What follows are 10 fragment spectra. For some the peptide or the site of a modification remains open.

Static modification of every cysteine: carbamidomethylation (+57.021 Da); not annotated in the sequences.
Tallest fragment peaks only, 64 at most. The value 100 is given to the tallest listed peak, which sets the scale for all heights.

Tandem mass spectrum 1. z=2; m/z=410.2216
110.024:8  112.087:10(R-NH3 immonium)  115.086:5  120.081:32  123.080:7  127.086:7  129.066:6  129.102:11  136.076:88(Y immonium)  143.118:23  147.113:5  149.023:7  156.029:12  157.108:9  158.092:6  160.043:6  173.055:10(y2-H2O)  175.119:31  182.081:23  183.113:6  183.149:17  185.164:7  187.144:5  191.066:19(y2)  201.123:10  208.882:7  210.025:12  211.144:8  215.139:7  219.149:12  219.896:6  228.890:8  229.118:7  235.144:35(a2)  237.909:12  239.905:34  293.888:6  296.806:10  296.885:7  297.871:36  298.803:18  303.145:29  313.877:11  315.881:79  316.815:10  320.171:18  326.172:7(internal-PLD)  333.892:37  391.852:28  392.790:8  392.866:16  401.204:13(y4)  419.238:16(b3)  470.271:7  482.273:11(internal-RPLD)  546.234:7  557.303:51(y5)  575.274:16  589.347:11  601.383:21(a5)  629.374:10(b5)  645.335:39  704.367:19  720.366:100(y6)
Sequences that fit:
  VYRPLDG	0.40
  none of these	0.60

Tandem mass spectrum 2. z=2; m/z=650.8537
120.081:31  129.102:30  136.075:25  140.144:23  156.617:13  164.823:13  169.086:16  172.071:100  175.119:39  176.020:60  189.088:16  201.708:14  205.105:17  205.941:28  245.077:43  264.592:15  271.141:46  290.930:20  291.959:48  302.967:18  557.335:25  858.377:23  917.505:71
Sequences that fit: not identified

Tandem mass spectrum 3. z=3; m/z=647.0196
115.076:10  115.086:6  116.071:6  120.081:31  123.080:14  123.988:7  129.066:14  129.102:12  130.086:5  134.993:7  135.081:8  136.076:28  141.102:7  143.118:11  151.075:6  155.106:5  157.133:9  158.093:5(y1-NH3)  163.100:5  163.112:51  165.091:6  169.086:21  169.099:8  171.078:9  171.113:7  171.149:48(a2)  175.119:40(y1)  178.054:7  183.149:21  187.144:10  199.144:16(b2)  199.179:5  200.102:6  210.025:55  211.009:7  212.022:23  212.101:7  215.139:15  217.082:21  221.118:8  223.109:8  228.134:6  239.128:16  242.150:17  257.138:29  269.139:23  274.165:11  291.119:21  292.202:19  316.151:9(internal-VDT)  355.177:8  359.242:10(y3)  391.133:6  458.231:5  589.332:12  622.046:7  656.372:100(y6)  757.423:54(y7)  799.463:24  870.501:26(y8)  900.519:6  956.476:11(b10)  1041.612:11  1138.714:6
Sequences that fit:
  VVDTDGAQLGILTPAEALR	0.90

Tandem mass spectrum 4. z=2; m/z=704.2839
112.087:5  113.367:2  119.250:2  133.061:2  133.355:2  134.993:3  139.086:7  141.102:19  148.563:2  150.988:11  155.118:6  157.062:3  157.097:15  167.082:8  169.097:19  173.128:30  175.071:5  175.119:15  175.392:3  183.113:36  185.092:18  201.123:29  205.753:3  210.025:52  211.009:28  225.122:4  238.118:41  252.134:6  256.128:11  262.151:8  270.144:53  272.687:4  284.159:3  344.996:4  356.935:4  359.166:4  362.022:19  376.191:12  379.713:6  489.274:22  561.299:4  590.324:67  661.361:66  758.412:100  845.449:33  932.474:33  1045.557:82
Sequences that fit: no confident match

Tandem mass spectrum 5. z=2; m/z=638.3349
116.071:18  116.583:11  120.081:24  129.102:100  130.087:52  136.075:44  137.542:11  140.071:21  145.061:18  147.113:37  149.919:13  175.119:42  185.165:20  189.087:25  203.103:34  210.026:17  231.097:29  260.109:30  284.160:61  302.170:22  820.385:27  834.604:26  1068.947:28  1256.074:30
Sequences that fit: no confident match

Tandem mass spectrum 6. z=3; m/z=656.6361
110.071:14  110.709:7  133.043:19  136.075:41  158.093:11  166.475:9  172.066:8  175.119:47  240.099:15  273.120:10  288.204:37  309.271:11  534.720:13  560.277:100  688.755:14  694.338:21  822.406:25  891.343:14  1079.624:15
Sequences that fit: no confident match

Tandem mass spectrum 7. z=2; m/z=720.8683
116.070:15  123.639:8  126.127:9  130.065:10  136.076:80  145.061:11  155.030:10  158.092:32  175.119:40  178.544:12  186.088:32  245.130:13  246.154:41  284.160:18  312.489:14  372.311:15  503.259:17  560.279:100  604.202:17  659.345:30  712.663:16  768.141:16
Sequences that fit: no reliable match

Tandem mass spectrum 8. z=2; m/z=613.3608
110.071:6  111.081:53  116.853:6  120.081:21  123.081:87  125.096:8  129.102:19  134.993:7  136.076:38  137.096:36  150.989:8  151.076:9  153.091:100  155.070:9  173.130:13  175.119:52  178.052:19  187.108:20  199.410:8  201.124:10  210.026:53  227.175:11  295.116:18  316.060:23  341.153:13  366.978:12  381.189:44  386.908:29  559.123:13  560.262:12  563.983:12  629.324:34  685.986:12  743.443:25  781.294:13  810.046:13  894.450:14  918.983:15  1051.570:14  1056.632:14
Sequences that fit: not identified

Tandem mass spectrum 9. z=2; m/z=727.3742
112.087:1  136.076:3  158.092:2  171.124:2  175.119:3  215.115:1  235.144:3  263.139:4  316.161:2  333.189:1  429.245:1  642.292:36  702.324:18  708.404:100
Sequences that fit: no peptide assigned

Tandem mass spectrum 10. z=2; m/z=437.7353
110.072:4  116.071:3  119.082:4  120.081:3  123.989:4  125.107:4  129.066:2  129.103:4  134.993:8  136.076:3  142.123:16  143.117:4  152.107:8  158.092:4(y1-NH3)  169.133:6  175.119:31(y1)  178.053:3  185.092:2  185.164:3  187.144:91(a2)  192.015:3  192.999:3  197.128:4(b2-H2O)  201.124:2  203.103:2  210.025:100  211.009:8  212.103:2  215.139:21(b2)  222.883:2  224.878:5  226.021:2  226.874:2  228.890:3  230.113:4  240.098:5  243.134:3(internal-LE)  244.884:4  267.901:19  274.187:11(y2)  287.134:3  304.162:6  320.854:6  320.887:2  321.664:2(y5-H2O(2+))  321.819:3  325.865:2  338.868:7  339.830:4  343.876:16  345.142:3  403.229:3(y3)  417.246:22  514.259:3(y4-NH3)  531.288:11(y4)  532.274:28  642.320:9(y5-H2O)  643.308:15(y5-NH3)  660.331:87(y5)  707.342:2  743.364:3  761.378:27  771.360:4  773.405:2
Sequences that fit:
  TLEQEVR	0.95

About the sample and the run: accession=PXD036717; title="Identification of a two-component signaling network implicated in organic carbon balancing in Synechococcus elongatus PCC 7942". The biological material was derived from Synechococcus elongatus PCC 7942 = FACHB-805. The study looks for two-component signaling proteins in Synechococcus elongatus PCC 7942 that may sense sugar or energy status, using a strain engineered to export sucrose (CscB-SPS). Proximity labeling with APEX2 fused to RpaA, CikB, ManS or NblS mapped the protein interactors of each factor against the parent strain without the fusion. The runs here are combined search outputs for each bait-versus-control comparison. APEX2 proximity labeling with biotin phenol and H2O2, streptavidin enrichment, SDS-PAGE, in-gel trypsin digestion; nanoLC C18 with Easy-nLC 1000, Q Exactive, top-15 DDA with HCD. Digest: trypsin. Instrument used: Q Exactive. These are deconvoluted peaks, so an ion of higher charge, the precursor included, can appear at its 1+ m/z.